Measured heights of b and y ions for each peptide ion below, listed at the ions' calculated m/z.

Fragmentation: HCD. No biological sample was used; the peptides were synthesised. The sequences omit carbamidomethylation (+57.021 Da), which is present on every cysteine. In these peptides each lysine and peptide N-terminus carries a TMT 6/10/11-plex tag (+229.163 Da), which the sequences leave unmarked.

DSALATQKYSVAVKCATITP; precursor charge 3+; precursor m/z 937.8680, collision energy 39
116.071:40% y1+
217.118:33% y2+
345.197:100% b1+
432.229:45% b2+
503.266:77% b3+
616.350:67% b4+
637.379:61% b8++
687.387:54% b5+
688.394:19% y11++
718.911:34% b9++
762.427:57% b10++
788.435:29% b6+
811.961:35% b11++
847.480:46% b12++
897.014:22% b13++
916.494:20% b7+
1019.576:10% y7+
1063.108:6% y15++
1075.643:5% b14++
1098.627:5% y16++
1118.644:5% y8+
1155.658:7% b15++
1189.681:6% y9+
1273.752:5% b8+
1436.815:5% b9+
1523.847:4% b10+
1693.953:4% b12+

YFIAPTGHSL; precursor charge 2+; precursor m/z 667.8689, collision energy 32
110.071:91% H immonium
219.134:3% y2+
356.193:21% y3+
393.234:10% b1+
413.214:11% y4+
540.302:21% b2+
558.806:51% b8++
602.322:71% b9++
611.315:40% y6+
653.386:46% b3+
682.352:7% y7+
724.423:100% b4+
821.476:5% b5+
922.524:24% b6+
979.545:68% b7+

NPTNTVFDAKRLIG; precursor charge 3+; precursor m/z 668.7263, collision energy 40
189.123:5% y2+
344.213:100% b1+
408.287:2% y5++
441.266:6% b2+
443.805:87% y6++
458.309:6% y4+
501.319:5% y7++
542.314:15% b3+
574.853:8% y8++
624.387:5% y9++
656.357:27% b4+
674.911:4% y10++
731.933:6% y11++
757.404:25% b5+
773.935:5% b10++
782.456:10% y12++
830.983:37% y13++
856.473:8% b6+
886.604:17% y6+
1001.630:6% y7+
1003.541:3% b7+
1118.568:7% b8+
1148.699:10% y8+
1247.767:4% y9+
1348.815:3% y10+
1462.858:5% y11+

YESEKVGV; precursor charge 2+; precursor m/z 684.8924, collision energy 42
393.234:80% b1+
522.276:100% b2+
548.308:89% b5++
597.842:35% b6++
609.308:44% b3+
626.353:17% b7++
631.434:56% y4+
738.351:92% b4+
760.477:14% y5+
847.509:45% y6+
976.551:40% y7+